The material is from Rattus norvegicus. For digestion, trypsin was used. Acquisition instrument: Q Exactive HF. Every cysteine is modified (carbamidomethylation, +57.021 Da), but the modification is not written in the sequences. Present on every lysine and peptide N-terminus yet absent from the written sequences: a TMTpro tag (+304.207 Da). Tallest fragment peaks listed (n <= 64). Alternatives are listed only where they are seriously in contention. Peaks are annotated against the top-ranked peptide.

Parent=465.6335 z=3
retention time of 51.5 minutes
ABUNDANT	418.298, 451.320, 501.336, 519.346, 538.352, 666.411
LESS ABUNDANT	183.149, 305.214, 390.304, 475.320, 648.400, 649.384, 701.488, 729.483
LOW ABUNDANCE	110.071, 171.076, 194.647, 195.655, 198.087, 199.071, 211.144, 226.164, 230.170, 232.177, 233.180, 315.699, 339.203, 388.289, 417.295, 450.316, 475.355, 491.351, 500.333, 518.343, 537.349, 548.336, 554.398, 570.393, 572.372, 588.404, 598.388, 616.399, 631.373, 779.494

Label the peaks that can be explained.
internal-PI-CO = 183.149 | internal-PI = 211.144 | y1^2 = 226.164 | intact tag = 305.214 | internal-PIQ = 339.203 | a1 = 390.304 | b1 = 418.298 | y1 = 451.320 | a2 = 491.351 | b2-H2O = 501.336 | b2 = 519.346 | y2 = 538.352 | a3 = 588.404 | b3-H2O = 598.388 | b3 = 616.399 | y3-H2O = 648.400 | y3-NH3 = 649.384 | y3 = 666.411 | a4 = 701.488 | b4 = 729.483 | y4 = 779.494

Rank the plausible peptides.
- ITPIQSK	secure, 99%